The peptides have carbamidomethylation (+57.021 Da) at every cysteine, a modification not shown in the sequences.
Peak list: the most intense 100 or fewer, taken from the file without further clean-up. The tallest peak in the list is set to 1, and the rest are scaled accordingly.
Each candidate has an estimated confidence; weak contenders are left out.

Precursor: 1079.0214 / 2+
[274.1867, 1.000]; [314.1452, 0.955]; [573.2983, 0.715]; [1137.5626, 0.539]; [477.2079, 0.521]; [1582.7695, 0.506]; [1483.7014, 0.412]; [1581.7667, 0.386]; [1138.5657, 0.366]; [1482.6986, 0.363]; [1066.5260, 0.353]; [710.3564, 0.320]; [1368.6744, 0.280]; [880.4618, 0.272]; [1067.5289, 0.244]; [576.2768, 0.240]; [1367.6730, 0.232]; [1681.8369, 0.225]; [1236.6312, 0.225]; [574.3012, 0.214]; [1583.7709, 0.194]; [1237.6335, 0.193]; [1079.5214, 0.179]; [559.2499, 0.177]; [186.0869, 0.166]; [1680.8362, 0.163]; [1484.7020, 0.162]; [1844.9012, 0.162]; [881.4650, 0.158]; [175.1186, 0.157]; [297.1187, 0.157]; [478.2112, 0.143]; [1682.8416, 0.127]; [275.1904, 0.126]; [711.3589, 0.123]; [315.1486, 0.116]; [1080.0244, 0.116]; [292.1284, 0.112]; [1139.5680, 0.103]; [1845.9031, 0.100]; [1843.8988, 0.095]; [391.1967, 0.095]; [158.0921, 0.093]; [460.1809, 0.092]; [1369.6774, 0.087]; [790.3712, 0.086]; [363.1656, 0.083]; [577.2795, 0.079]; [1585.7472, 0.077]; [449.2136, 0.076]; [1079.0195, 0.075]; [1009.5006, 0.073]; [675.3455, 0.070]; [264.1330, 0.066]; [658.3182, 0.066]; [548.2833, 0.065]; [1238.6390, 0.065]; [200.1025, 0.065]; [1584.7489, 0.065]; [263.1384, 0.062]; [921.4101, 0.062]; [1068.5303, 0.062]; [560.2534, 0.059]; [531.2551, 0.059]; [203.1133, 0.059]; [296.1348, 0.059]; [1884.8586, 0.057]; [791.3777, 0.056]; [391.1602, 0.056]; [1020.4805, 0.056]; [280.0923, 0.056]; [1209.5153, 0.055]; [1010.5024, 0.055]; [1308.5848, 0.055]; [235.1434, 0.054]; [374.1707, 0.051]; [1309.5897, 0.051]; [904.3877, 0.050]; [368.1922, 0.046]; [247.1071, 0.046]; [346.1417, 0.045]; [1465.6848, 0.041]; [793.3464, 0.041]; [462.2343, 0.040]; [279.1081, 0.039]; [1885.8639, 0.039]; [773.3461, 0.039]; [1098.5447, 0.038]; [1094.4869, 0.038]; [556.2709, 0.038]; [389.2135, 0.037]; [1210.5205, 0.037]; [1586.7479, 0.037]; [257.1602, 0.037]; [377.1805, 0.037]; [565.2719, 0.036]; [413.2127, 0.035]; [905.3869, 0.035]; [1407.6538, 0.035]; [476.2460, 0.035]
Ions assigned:
a2 158.0921
y1 175.1186
b2 186.0869
int(AQ) 200.1025
int(YV-CO) 235.1434
y2-NH3 257.1602
int(YV) 263.1384
int(QY-CO) 264.1330
y2 274.1867
y2 isotope 275.1904
int(QY) 292.1284
b3-H2O 296.1348
b3-NH3 297.1187
b3 314.1452
b3 isotope 315.1486
int(VDM) 346.1417
int(AQY) 363.1656
y3 389.2135
int(QYV) 391.1967
a4 449.2136
b4-NH3 460.1809
int(AQYV) 462.2343
y4 476.2460
b4 477.2079
b4 isotope 478.2112
a5 548.2833
y5-NH3 556.2709
b5-NH3 559.2499
b5-NH3 isotope 560.2534
y5 573.2983
y5 isotope 574.3012
b5 576.2768
b5 isotope 577.2795
b6-NH3 658.3182
b6 675.3455
y6 710.3564
y6 isotope 711.3589
b7-NH3 773.3461
b7 790.3712
b7 isotope 791.3777
y8 880.4618
y8 isotope 881.4650
b8-NH3 904.3877
b8-NH3 isotope 905.3869
b8 921.4101
y9 1009.5006
y9 isotope 1010.5024
b9 1020.4805
y10 1066.5260
y10 isotope 1067.5289
y10 2nd isotope 1068.5303
prec++ 1079.0195
prec++ isotope 1079.5214
prec++ 2nd isotope 1080.0244
y11 1137.5626
y11 isotope 1138.5657
y11 2nd isotope 1139.5680
y12 1236.6312
y12 isotope 1237.6335
y12 2nd isotope 1238.6390
y13 1367.6730
y13 isotope 1368.6744
y13 2nd isotope 1369.6774
y14-NH3 1465.6848
y14 1482.6986
y14 isotope 1483.7014
y14 2nd isotope 1484.7020
y15 1581.7667
y15 isotope 1582.7695
y15 2nd isotope 1583.7709
b15 1584.7489
b15 isotope 1585.7472
b15 2nd isotope 1586.7479
y16 1680.8362
y16 isotope 1681.8369
y16 2nd isotope 1682.8416
y17 1843.8988
y17 isotope 1844.9012
y17 2nd isotope 1845.9031
Matches:
* NAQYVVDMVAGEGIHPSDVR | 99%
PTMs: none; Chemical formula: C92H145N27O31S; Matched intensity: 93%; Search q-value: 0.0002; Source protein: Coenzyme F420 hydrogenase subunit alpha (frhA, P19496); Position in protein: 136-155; Species: Methanothermobacter thermautotrophicus; Precursor neutral mass: 2156.028 Da

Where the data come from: Sample details: organism: SEM1b microbial consortium (Ruminiclostridium thermocellum, Coprothermobacter proteolyticus, Methanothermobacter thermautotrophicus and others); material: cells from culture; medium: spruce cellulose medium; time: 18 h. The digesting enzyme was trypsin. The measurements used Q Exactive as the mass spectrometer and HCD for fragmentation.